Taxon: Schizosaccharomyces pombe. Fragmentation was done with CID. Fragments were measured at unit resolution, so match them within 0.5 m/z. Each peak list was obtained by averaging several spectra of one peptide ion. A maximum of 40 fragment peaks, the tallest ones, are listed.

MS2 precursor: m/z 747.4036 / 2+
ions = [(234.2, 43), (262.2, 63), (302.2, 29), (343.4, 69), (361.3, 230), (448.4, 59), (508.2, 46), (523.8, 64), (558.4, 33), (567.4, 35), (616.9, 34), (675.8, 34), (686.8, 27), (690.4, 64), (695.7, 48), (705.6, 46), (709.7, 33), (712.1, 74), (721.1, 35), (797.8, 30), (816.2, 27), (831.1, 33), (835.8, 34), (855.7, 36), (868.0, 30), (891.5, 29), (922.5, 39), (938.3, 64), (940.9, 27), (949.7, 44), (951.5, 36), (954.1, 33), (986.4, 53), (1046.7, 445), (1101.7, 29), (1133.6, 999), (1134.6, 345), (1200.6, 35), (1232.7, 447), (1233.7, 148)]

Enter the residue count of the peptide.
13 residues long.

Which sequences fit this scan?
NFVSPNTLLDVFK
Confidence: 99%

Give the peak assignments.
- 508.2: y4
- 949.7: y8
- 1046.7: y9
- 523.8: y9 2+
- 1133.6: y10
- 567.4: y10 2+
- 1232.7: y11
- 616.9: y11 2+
- 690.4: y12 2+
- 262.2: b2
- 361.3: b3
- 448.4: b4
- 986.4: b9
- 1101.7: b10
- 1200.6: b11
- 343.4: b3-H2O
- 234.2: a2
- 1134.6: y10 13C
- 1233.7: y11 13C

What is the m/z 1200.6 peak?
It is b11 at m/z 1200.6: the first 11 residues (NFVSPNTLLDV), charge 1+.

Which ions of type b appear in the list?
b2, b3, b4, b9, b10 and b11.